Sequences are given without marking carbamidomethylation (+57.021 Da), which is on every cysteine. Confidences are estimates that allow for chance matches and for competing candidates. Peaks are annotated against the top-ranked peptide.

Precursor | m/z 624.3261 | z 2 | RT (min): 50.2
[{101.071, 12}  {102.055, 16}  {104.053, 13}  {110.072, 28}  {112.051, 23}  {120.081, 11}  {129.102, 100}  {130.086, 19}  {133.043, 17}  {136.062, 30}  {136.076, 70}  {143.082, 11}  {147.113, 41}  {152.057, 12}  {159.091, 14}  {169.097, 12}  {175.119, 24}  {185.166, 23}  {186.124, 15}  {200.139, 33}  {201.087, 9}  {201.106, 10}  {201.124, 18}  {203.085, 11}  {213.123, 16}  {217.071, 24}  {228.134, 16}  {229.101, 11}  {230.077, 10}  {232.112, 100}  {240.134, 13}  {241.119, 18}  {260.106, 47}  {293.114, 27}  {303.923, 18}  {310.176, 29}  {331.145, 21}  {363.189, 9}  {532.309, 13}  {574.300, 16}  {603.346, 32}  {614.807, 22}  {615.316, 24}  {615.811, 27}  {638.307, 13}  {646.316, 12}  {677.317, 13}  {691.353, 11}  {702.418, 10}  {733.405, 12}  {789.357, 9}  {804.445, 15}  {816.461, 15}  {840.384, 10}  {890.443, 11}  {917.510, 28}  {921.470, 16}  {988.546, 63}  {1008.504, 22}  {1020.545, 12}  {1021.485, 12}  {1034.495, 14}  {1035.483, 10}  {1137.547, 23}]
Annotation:
y1-H2O 129.10
y1-NH3 130.09
a1 133.04
y1 147.11
internal-VAG 228.13
a2 232.11
b2 260.11
b3 331.15
y6 532.31
y7 603.35
prec-H2O^2 615.32
prec-NH3^2 615.81
y8 702.42
y9 816.46
y10 917.51
y11 988.55
Call: CVATNVAGSAGLK
ID confidence: 99%
Modifications: only the fixed ones | Mass error: +2.9 ppm | Source protein: Hemicentin-2 (Hmcn2, A2AJ76) | Location: 1990-2002 | Measured neutral mass: 1246.638 Da | Order not fixed by the main ion series: C1-V2, G8-L12

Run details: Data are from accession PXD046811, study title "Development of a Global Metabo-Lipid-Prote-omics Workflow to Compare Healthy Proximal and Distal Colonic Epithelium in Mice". Sample from Mus musculus. Sample conditions: genotype: wild type; health: healthy. Digestion was done with trypsin. Instrument: Q Exactive HF-X; fragmentation: HCD.